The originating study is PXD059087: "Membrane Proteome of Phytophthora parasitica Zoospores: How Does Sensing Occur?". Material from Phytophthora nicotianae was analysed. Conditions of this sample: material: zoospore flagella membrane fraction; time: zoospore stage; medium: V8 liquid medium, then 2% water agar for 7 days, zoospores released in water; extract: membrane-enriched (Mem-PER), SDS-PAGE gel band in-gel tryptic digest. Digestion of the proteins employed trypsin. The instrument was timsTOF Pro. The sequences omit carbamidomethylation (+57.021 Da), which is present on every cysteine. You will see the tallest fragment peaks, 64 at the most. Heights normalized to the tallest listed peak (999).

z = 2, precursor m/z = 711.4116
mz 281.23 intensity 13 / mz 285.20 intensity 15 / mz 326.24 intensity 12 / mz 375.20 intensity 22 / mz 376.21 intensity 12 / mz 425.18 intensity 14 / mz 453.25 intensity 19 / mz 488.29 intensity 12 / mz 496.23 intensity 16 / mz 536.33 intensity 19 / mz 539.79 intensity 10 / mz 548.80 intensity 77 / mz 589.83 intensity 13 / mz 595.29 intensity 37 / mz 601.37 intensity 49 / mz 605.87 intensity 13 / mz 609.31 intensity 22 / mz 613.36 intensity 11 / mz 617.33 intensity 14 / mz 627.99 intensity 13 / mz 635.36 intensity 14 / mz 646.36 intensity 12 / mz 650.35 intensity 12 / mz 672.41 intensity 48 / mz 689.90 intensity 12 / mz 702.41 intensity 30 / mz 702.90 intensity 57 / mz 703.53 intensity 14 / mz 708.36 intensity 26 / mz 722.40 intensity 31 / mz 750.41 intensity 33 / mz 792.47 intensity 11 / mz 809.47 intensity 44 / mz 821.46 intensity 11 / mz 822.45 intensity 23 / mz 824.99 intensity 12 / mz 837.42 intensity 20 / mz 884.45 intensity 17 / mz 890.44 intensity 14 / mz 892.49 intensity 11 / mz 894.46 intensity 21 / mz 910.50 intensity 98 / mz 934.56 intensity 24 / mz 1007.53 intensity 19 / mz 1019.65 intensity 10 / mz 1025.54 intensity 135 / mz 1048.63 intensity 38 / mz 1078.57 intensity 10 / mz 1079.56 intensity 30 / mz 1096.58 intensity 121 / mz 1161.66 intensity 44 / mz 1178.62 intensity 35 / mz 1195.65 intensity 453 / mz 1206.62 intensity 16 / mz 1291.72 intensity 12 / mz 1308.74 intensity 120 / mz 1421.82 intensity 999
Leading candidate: LLVADTHALLNNK, probability 99%
PTMs: none; Formula: C63H108N18O19; Calculated monoisotopic mass: 1420.8038 Da; Cleavages seen: 11 of 12; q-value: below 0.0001
Ion assignments: 375.20 -> y3, 488.29 -> y4, 601.37 -> y5, 672.41 -> y6, 809.47 -> y7, 910.50 -> y8, 1025.54 -> y9, 1096.58 -> y10, 548.80 -> y10++, 1195.65 -> y11, 1308.74 -> y12, 326.24 -> b3, 613.36 -> b6, 750.41 -> b7, 821.46 -> b8, 1161.66 -> b11, 892.49 -> y8-H2O, 1007.53 -> y9-H2O, 1078.57 -> y10-H2O, 1079.56 -> y10-NH3, 539.79 -> y10-H2O++, 1178.62 -> y11-NH3, 1291.72 -> y12-NH3, 646.36 -> y12-NH3++, 702.41 -> precursor-H2O++, 702.90 -> precursor-NH3++, 1421.82 -> precursor, 425.18 -> internal-ADTH